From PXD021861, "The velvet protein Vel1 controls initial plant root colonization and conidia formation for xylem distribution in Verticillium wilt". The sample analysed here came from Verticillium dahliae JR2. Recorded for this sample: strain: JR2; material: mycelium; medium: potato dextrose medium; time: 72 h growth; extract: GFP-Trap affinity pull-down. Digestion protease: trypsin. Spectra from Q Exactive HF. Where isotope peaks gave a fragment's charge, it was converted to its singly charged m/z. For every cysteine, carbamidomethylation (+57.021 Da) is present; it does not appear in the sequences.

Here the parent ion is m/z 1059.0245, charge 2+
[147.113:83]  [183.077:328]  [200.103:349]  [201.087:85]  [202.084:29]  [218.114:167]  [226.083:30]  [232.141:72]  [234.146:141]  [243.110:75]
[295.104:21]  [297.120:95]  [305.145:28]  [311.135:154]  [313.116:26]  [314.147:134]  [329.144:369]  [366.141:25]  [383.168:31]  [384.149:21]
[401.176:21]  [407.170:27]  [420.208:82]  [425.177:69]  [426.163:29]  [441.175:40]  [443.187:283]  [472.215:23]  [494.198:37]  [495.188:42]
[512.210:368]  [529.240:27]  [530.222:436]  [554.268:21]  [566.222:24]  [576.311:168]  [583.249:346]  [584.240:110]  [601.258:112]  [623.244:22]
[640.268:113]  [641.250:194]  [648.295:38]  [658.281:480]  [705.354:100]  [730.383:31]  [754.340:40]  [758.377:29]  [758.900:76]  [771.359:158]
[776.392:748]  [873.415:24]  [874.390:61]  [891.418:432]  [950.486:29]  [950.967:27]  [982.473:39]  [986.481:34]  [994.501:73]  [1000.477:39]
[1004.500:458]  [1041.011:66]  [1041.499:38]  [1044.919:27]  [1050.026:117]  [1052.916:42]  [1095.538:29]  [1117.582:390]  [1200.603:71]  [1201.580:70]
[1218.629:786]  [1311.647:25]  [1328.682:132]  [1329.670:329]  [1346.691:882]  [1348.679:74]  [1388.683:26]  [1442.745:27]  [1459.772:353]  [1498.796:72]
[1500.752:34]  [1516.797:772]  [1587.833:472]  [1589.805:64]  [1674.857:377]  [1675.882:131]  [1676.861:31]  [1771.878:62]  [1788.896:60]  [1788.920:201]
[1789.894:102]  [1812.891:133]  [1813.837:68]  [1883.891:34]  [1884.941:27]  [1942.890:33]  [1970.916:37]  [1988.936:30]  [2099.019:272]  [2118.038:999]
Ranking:
* [Acetyl]-SAQNSAGIQTLLDAERDASK | 99%
Chemical formula: C86H145N27O35; Monoisotopic mass: 2116.0396 Da; Explained intensity: 80%; Bond coverage: 19 of 19; Taxon: Verticillium dahliae; Stretches of unproven order: none
Assignments: 147.11 (y1) | 183.08 (b2-18) | 200.10 (int(AQ)) | 201.09 (b2) | 202.08 (int(NS)) | 234.15 (y2) | 243.11 (int(QN)) | 311.14 (b3-18) | 314.15 (int(AQN)) | 329.14 (b3) | 383.17 (int(ERD-18)) | 401.18 (int(ERD)) | 420.21 (y4) | 425.18 (b4-18) | 426.16 (b4-17) | 443.19 (b4) | 472.22 (int(DAER)) | 512.21 (b5-18) | 530.22 (b5) | 576.31 (y5) | 583.25 (b6-18) | 584.24 (b6-17) | 601.26 (b6) | 640.27 (b7-18) | 641.25 (b7-17) | 658.28 (b7) | 705.35 (y6) | 730.38 (y13^2+) | 754.34 (b8-17) | 758.38 (y7-18) | 758.90 (y14^2+) | 771.36 (b8) | 776.39 (y7) | 873.42 (y8-18) | 874.39 (y8-17) | 891.42 (y8) | 950.49 (y18-17^2+) | 982.47 (b10-18) | 986.48 (y9-18) | 994.50 (y19^2+) | 1000.48 (b10) | 1004.50 (y9) | 1050.03 (precursor-18^2+) | 1095.54 (b11-18) | 1117.58 (y10) | 1200.60 (y11-18) | 1218.63 (y11) | 1328.68 (y12-18) | 1329.67 (y12-17) | 1346.69 (y12) | 1442.75 (y13-17) | 1459.77 (y13) | 1498.80 (y14-18) | 1516.80 (y14) | 1587.83 (y15) | 1674.86 (y16) | 1771.88 (y17-17) | 1788.92 (y17) | 1812.89 (b17) | 1883.89 (b18) | 1970.92 (b19)